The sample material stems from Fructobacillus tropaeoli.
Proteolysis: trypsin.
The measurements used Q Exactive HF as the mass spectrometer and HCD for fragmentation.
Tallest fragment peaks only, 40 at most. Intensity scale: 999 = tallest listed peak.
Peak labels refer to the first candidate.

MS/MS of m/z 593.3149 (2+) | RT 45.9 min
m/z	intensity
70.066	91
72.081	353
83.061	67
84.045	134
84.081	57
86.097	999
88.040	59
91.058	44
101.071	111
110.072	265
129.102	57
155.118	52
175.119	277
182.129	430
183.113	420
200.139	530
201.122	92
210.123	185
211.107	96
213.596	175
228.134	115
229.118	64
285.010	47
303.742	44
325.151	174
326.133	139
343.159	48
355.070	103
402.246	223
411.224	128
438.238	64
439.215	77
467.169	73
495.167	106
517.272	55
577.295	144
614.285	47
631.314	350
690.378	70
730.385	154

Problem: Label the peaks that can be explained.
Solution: imm(V) (72.081) | imm(Q-NH3) (84.045) | imm(L/I) (86.097) | imm(D) (88.040) | a1 (101.071) | y1 (175.119) | a2 (200.139) | int(DL-CO) (201.122) | b2-H2O (210.123) | b2-NH3 (211.107) | b2 (228.134) | int(DL) (229.118) | b3-H2O (325.151) | b3-NH3 (326.133) | b3 (343.159) | y3 (402.246) | b4-H2O (438.238) | b4-NH3 (439.215) | y4 (517.272) | y5-NH3 (614.285) | y5 (631.314) | y6 (730.385)

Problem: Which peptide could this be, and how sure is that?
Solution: QVDLVNDNIR - confident, 99%

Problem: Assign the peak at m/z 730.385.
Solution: That's y6 at m/z 730.385, in other words the last 6 residues (VNDNIR), charge 1+.

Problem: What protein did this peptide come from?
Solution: Translation initiation factor IF-3 (infC, A0ABM9MRF9), residues 66 to 75.

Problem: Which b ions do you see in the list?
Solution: b2 and b3.